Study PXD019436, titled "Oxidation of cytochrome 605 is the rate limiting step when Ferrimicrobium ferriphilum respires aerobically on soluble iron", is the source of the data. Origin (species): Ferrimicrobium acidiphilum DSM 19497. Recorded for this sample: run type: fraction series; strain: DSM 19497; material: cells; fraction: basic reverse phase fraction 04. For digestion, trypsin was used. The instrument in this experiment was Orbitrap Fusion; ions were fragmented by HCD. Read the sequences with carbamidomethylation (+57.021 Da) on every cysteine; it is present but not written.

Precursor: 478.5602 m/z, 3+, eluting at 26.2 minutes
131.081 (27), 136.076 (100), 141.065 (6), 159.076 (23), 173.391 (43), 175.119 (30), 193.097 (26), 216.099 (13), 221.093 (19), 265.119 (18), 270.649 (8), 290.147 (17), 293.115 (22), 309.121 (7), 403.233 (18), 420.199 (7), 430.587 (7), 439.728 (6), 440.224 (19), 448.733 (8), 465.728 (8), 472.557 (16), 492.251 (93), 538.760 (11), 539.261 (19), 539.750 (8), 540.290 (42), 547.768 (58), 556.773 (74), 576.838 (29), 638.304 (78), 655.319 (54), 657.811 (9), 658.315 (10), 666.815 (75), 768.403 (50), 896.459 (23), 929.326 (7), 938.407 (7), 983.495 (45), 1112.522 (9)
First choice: TGYESQLDHLDR (0.99)
PTMs: none | Elemental formula: C60H92N18O23 | Explained intensity: 86% | From protein: Uncharacterized protein (FEAC_07740, A0A0D8FVP2) | Location: 9-20 | Taxon: Ferrimicrobium acidiphilum | Precursor neutral mass: 1432.659 Da | Cleavage: one end was not made by the enzyme
Ions assigned: 131.08 = a2, 136.08 = Imm-Y, 141.07 = b2-H2O, 159.08 = b2, 175.12 = y1, 193.10 = internal-GY-CO, 216.10 = internal-SQ, 221.09 = internal-GY, 265.12 = internal-YE-CO, 270.65 = y4^2, 290.15 = y2, 293.12 = internal-YE, 403.23 = y3, 439.73 = y7-H2O^2, 440.22 = y7-NH3^2, 448.73 = y7^2, 472.56 = precursor-H2O^3, 492.25 = y8^2, 540.29 = y4, 547.77 = y9-H2O^2, 556.77 = y9^2, 638.30 = y10^2, 655.32 = y5, 657.81 = y11-H2O^2, 658.32 = y11-H2O^2 M+1, 666.82 = y11^2, 768.40 = y6, 896.46 = y7, 983.50 = y8